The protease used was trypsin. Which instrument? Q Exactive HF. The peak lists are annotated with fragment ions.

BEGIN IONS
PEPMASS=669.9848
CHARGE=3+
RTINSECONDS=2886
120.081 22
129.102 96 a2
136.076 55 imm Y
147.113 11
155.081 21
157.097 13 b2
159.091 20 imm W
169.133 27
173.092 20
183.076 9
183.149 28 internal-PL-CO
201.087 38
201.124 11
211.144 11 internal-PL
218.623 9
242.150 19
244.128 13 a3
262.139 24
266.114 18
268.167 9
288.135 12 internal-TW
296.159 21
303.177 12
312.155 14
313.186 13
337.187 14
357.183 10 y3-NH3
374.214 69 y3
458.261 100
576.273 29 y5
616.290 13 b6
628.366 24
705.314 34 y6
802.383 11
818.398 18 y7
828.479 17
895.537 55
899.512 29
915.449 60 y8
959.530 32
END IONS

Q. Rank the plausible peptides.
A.
#1 GVDDKTWYQPLESDQRA	0.99